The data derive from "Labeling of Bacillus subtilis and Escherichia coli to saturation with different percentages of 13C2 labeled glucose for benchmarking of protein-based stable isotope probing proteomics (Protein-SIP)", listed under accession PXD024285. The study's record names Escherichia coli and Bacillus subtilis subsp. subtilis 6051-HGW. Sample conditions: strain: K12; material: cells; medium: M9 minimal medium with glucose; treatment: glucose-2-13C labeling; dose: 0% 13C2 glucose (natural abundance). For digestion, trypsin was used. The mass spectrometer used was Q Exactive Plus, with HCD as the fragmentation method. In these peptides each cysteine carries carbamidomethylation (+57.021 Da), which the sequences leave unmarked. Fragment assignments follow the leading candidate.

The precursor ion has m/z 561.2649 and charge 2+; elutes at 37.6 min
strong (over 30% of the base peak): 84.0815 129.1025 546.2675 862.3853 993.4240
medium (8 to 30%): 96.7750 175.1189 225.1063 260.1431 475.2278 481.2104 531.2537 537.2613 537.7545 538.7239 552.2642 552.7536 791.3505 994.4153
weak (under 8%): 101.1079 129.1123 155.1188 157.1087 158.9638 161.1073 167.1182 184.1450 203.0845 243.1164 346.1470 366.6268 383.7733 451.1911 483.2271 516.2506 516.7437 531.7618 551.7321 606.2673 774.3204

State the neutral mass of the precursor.
Computed: 1120.515 Da. Method: (m/z − 1.00728) × 2.

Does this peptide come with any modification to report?
None to report.

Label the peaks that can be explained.
imm(K-NH3) 84.0815; a_1 101.1079; imm(R) 129.1123; y_1-H2O 157.1087; y_1 175.1189; b_2-NH3 243.1164; b_2 260.1431; y_4 475.2278; prec-H2O^2 552.2642; prec-NH3^2 552.7536; y_5 606.2673; y_7-NH3 774.3204; y_7 791.3505; y_8 862.3853; y_9 993.4240

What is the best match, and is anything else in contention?
KMAGQMGNER (0.99)

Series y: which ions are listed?
y1, y4, y5, y7, y8 and y9.

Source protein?
Large ribosomal subunit protein uL3 (rplC, P60440, Escherichia coli), residues 160 to 169.

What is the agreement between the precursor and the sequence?
+3.1 ppm, based on a calculated m/z of 561.2632.

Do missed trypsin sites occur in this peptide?
1, located after K1.